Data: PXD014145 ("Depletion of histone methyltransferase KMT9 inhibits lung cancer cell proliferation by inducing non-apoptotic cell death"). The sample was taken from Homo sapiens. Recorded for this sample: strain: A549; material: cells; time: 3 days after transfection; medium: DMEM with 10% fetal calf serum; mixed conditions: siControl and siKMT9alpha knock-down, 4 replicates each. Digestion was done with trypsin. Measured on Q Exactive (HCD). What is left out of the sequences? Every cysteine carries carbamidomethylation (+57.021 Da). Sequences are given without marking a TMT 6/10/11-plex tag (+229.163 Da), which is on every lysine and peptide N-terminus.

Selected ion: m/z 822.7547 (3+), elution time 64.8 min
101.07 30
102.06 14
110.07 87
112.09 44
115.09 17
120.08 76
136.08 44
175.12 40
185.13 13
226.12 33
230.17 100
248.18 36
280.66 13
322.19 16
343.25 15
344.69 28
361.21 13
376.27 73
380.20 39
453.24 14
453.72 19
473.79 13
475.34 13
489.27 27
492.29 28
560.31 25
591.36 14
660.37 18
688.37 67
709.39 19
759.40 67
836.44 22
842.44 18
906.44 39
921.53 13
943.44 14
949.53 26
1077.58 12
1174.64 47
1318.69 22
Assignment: MQAQAM(+15.99)LEGSPQLNMVGLFR
ID confidence: high
Modifications: oxidation on M6
Formula: C103[13C]4H177N28[15N]O31S3
Monoisotopic mass: 2465.2432 Da
Error: -0.4 ppm
Intensity explained: 64%
Bond coverage: 15 of 19
Species: Homo sapiens
Observed mass: 2465.242 Da
Fragment ions:
101.07 30 Q immonium
102.06 14 E immonium
110.07 87 unknown
112.09 44 R-NH3 immonium
115.09 17 unknown
120.08 76 F immonium
136.08 44 unknown
175.12 40 y1
185.13 13 unknown
226.12 33 internal PQ
230.17 100 tag ion
248.18 36 unknown
280.66 13 unknown
322.19 16 y2
343.25 15 unknown
344.69 28 unknown
361.21 13 b1
376.27 73 unknown
380.20 39 unknown
453.24 14 internal PQLN
453.72 19 unknown
473.79 13 unknown
475.34 13 unknown
489.27 27 b2
492.29 28 y4
560.31 25 b3
591.36 14 y5
660.37 18 a4
688.37 67 b4
709.39 19 unknown
759.40 67 b5
836.44 22 y7
842.44 18 b6-CH4SO
906.44 39 b6
921.53 13 unknown
943.44 14 unknown
949.53 26 y8
1077.58 12 y9
1174.64 47 y10
1318.69 22 y12